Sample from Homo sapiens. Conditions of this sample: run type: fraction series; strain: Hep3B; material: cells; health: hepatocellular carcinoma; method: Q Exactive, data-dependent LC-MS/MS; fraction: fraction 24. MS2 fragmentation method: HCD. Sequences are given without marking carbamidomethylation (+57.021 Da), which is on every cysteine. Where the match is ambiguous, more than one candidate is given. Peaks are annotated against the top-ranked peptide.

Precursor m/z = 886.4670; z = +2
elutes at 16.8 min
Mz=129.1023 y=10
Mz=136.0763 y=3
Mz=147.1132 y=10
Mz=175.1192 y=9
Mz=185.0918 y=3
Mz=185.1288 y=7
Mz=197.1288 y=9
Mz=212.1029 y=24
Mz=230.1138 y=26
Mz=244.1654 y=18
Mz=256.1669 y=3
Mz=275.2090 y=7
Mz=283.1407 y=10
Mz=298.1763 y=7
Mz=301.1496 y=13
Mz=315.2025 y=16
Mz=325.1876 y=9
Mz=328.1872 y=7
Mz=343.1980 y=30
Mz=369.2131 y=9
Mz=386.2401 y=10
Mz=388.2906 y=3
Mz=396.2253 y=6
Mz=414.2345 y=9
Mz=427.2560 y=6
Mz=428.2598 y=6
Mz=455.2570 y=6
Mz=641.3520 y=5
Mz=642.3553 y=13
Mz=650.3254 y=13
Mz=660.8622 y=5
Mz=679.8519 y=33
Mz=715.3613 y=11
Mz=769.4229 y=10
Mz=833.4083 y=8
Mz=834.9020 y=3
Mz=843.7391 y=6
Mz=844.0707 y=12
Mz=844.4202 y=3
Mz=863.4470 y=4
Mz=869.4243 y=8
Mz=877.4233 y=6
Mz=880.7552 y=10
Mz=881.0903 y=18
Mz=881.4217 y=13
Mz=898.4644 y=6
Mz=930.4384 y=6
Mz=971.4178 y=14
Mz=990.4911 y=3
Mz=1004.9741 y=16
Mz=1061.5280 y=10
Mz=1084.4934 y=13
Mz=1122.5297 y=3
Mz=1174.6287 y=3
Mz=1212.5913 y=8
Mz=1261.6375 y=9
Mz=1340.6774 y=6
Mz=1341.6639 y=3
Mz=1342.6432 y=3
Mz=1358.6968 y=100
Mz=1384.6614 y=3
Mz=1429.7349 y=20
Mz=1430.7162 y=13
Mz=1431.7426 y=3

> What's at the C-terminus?
K (lysine).

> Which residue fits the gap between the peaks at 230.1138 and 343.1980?
With a residue mass of 113.0841, leucine or isoleucine (L/I) matches the gap of 113.0842.

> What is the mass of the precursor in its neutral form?
Neutral mass: 1770.919 Da; formula: (m/z − 1.00728) × 2.

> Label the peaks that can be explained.
1358.6968 [y(11)]; 679.8519 [y(11)²⁺]; 343.1980 [b(4)]; 230.1138 [b(3)]; 212.1029 [b(3)-H2O]; 1429.7349 [y(12)]; 315.2025 [a(4)]; 1061.5280 [y(8)]; 129.1023 [y(1)-H2O]; 769.4229 [y(6)]; 147.1132 [y(1)]; 386.2401 [a(5)]; 325.1876 [b(4)-H2O]; 369.2131 [internal LAPS]; 414.2345 [b(5)]; 1261.6375 [y(10)]; 298.1763 [internal PSI]; 275.2090 [y(2)]; 185.1288 [internal AL]; 396.2253 [b(5)-H2O]; 898.4644 [y(7)]; 1340.6774 [y(11)-H2O]; 388.2906 [y(3)]; 136.0763 [imm Y]; 256.1669 [internal ALA]; 1341.6639 [y(11)-NH3]; 185.0918 [internal PS]

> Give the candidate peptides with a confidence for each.
ASALAPSIYEHEDIKK (confidence 99%)

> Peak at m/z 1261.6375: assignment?
The peak at m/z 1261.6375 is y(10): the last 10 residues (SIYEHEDIKK), charge 1+.